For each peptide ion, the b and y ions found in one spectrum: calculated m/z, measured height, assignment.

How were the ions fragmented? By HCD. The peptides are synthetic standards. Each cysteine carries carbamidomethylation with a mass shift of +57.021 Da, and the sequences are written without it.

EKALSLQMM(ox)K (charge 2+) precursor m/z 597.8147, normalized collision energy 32
147.113  187 y1
258.145  333 b2
294.148  407 y2
329.182  773 b3
385.724  9 b7(2+)
425.189  445 y3
433.727  11 y7(2+)
442.266  162 b4
469.246  7 y8(2+)
529.298  38 b5
533.293  294 y9(2+)
553.247  282 y4
642.382  34 b6
666.331  327 y5
753.363  999 y6
770.441  46 b7
866.447  589 y7
901.481  34 b8
937.485  982 y8
1048.517  23 b9

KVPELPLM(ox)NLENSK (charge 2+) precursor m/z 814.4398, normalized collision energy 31
147.113  55 y1
228.171  95 b2
234.145  48 y2
348.188  80 y3
454.266  11 b4
477.230  35 y4
531.268  138 y9(2+)
567.350  74 b5
587.810  168 y10(2+)
590.314  12 y5
700.858  999 y12(2+)
704.357  47 y6
750.392  66 y13(2+)
851.393  55 y7
964.477  36 y8
1061.530  694 y9
1174.614  131 y10
1303.656  42 y11
1400.709  294 y12

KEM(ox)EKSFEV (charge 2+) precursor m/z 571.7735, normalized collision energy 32
118.086  411 y1
247.129  235 y2
258.145  271 b2
375.179  72 b6(2+)
394.197  164 y3
405.180  321 b3
448.713  359 b7(2+)
481.229  499 y4
513.234  999 b8(2+)
534.223  518 b4
609.324  281 y5
662.318  547 b5
738.367  156 y6
749.350  319 b6
885.402  280 y7
896.418  349 b7
1014.445  448 y8
1025.461  208 b8

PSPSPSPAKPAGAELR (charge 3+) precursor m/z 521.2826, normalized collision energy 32
175.119  86 y1
185.092  685 b2
288.203  218 y2
357.201  455 y7(2+)
369.177  149 b4
421.248  74 y8(2+)
505.293  438 y10(2+)
509.272  35 b11(2+)
545.304  170 y5
548.809  122 y11(2+)
553.262  41 b6
597.336  861 y12(2+)
616.341  145 y6
640.852  491 y13(2+)
689.378  999 y14(2+)
713.394  938 y7
721.352  93 b8
732.894  442 y15(2+)
1009.579  113 y10
1193.664  53 y12

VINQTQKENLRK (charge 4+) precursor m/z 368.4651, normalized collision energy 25
147.113  29 y1
213.160  106 b2
265.674  42 y4(2+)
303.214  29 y2
327.203  11 b3
330.195  38 y5(2+)
339.533  15 y8(3+)
382.219  44 y9(3+)
394.243  90 y6(2+)
416.298  44 y3
420.234  396 y10(3+)
457.928  425 y11(3+)
458.272  345 y7(2+)
508.796  785 y8(2+)
530.341  92 y4
556.309  35 b5
572.825  378 y9(2+)
629.847  999 y10(2+)
659.383  112 y5
787.478  78 y6
915.537  20 y7
1016.585  21 y8

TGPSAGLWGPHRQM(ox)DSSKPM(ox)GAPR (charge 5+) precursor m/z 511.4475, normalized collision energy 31
159.076  328 b2
175.119  30 y1
256.129  36 b3
316.164  22 y9(3+)
322.663  196 y6(2+)
400.230  80 y4
473.742  152 y9(2+)
498.238  101 y13(3+)
498.242  101 b14(3+)
531.256  50 y10(2+)
531.262  50 b11(2+)
543.924  64 y14(3+)
547.266  69 y5
576.275  500 y15(3+)
584.304  97 b7
595.282  999 y16(3+)
637.304  55 b18(3+)
644.318  245 y6
657.309  607 y17(3+)
695.004  56 y18(3+)
714.011  296 y19(3+)
737.690  144 y20(3+)
766.700  198 y21(3+)
892.420  74 y16(2+)

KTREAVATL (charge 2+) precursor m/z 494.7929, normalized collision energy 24
132.102  150 y1
233.150  378 y2
304.187  58 y3
343.203  58 b6(2+)
378.722  206 b7(2+)
429.246  999 b8(2+)
586.331  34 b5
685.399  250 b6
756.436  521 b7
857.484  150 b8
860.484  140 y8

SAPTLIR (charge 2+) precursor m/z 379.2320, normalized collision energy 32
159.076  162 b2
175.119  181 y1
288.203  95 y2
300.197  465 y5(2+)
401.287  414 y3
502.335  999 y4
599.388  682 y5
670.425  5 y6

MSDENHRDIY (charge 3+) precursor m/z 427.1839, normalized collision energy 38
182.081  999 y1
295.165  115 y2
352.180  193 y5(2+)
409.201  407 y6(2+)
531.236  166 y8(2+)
566.293  585 y4
574.752  154 y9(2+)
703.352  801 y5
817.395  723 y6
946.438  358 y7

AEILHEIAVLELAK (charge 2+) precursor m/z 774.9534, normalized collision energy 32
147.113  217 y1
201.087  258 b2
218.150  214 y2
314.171  317 b3
331.234  123 y3
427.255  54 b4
460.277  83 y4
488.777  22 b9(2+)
545.319  21 b10(2+)
561.830  289 y10(2+)
564.314  143 b5
573.361  82 y5
618.372  353 y11(2+)
666.382  16 b12(2+)
672.429  42 y6
674.914  109 y12(2+)
693.357  179 b6
739.435  14 y13(2+)
743.466  110 y7
806.441  95 b7
856.550  130 y8
877.478  133 b8
976.546  211 b9
985.593  218 y9
1089.630  106 b10
1122.652  172 y10
1218.673  126 b11
1235.736  999 y11
1331.757  21 b12
1348.820  13 y12
1402.794  19 b13